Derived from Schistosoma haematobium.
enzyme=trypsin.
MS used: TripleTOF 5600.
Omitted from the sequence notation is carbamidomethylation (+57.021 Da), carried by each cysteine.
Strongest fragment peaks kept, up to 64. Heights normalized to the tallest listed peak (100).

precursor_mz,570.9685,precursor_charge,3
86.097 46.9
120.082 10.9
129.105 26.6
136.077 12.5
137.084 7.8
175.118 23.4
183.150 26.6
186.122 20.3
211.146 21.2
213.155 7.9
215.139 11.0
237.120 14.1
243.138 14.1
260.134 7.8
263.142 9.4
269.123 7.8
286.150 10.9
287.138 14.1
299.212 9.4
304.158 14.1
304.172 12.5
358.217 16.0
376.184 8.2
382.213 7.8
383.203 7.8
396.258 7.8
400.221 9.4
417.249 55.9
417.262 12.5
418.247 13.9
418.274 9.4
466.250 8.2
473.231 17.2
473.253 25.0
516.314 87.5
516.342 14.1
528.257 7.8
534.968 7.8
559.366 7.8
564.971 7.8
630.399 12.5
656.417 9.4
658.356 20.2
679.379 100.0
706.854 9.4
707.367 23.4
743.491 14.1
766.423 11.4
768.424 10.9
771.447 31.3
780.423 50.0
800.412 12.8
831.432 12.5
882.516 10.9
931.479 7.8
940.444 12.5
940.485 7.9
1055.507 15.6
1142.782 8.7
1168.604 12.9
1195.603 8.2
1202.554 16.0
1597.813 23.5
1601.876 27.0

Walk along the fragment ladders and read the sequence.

The precursor ion (m/z 570.9685, charge 3+) has a neutral mass of 1709.884 Da.

Start at 19.018 (water plus a proton) and follow the y series from the C-terminus:
y1 175.118: +156.100 = R
y2 304.158: +129.040 = E
y3 417.249: +113.091 = L/I
y4 516.314: +99.065 = V
y5 679.379: +163.065 = Y
y6 780.423: +101.044 = T
y7 940.444: +160.021 = C(+57.02)
y9 1202.554: +262.110 = a gap that fits D + F (order open)
y ion 1597.813: +395.259 = a stretch that the mass alone does not identify
Step from the last y ion to MH+: 113.08 = L/I

b-ion ladder, read starting at the N-terminus, from a single proton (1.007):
b ion 299.212: +298.205 = a stretch that the mass alone does not identify
b ion 396.258: +97.046 = P
b ion 656.417: +260.159 = a gap that fits F + L/I (order open)
b ion 771.447: +115.030 = D
b ion 931.479: +160.032 = C(+57.02)
b ion 1195.603: +264.124 = a gap that fits T + Y (order open)

Given the precursor mass, the b ion at 299.212 and the y ion at 1597.813 break bonds that are 185.13 apart: a gap that fits G + K (order open)
Given the precursor mass, the b ion at 396.258 and the y ion at 1202.554 break bonds that are 113.09 apart: L/I
Given the precursor mass, the b ion at 656.417 and the y ion at 1202.554 break bonds that are 147.07 apart: F

Combined: L(185.13 Da)PLFDCTYVLER. These steps give only the mass of each gap. Mass does not tell L from I, so L stands for either.

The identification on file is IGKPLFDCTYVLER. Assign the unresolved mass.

185.13 = GK (calculated 185.116)
Total: 1709.881 Da calculated, 1709.884 Da from the precursor.

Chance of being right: 99%
Peak annotations:
immonium L/I	86.097
immonium F	120.082
immonium Y	136.077
y1	175.118
internal PL-CO	183.150
internal GK	186.122
internal PL	211.146
internal YV	263.142
y2-H2O	286.150
y2-NH3	287.138
b3	299.212
y2	304.158
b4	396.258
y3-NH3	400.221
y3	417.249
y4	516.314
parent-H2O(3+)	564.971
b6	656.417
y5	679.379
y11(2+)	706.854
b7	771.447
y6	780.423
b8	931.479
y7	940.444
b10	1195.603
y9	1202.554
y13	1597.813